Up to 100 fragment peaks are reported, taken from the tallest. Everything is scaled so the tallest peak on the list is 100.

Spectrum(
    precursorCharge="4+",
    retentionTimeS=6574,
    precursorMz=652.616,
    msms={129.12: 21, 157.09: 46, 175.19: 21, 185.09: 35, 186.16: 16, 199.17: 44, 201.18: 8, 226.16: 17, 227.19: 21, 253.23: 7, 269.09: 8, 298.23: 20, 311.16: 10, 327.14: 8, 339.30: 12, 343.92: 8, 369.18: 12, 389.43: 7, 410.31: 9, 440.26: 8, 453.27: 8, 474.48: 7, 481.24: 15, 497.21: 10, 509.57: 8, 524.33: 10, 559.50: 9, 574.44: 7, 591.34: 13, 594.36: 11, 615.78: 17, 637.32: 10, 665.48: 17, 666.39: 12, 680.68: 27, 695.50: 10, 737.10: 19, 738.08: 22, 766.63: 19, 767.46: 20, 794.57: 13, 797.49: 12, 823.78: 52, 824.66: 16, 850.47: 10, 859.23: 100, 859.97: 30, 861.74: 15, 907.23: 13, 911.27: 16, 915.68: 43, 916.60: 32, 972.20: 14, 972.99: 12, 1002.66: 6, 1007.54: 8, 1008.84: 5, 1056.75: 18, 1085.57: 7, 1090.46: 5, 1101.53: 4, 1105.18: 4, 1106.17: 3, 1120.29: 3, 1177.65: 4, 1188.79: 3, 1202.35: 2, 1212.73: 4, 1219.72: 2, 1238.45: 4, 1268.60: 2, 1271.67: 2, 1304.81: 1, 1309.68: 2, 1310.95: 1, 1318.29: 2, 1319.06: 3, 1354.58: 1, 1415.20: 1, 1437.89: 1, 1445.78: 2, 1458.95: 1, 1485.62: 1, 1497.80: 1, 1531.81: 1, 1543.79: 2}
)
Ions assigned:
y1 +R 175.19
y4 +PYR 591.34
y5++ +W 389.43
y7++ +AV 474.48
y9++ +VA 559.50
y12++ +DEL 738.08
y13 +G 1531.81
y13++ 766.63
y14++ +N 823.78
y15++ +A 859.23
y16++ +I 915.68
y17++ +L 972.20
y18++ +A 1007.54
y21++ +AGP 1120.29
y24++ +LLA 1268.60
b2 +AL 185.09
b3 +L 298.23
b4 +A 369.18
b5 +A 440.26
b6 +G 497.21
b7 +P 594.36
b8 +A 665.48
y4-NH3 574.44
b16-H2O++ 737.10
a2 or y1-H2O 157.09
b14-H2O++ or y10++ 615.78
y11++ or b15-H2O++ 680.68
b20-H2O++ or y16-NH3++ 907.23
Assignment: ALLAAGPALIANGDELVAAVWPYRR
Chance of being right: 0.99
Formula: C120H191N33O32
Monoisotopic mass: 2606.4333 Da
Matched intensity: 51%
Backbone bonds with an ion: 18 of 24
Taxon: Homo sapiens
Observed mass: 2606.435 Da
Stretches of unproven order: D14-L16, V17-A18, A19-V20, P22-R24

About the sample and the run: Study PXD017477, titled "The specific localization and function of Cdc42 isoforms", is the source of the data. Source species: Homo sapiens. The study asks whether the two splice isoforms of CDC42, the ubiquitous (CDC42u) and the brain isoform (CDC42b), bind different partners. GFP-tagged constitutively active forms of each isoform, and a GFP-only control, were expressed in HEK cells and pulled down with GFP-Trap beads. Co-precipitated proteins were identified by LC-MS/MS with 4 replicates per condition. Sample details: strain: HEK; material: cell lysate; extract: GFP-Trap immunoprecipitation, on-bead trypsin/LysC digest; time: 2 days after transfection. Protein digestion was performed with trypsin. Fragmentation by HCD; spectra measured on Orbitrap Fusion. Fragment tolerance: 0.5 m/z.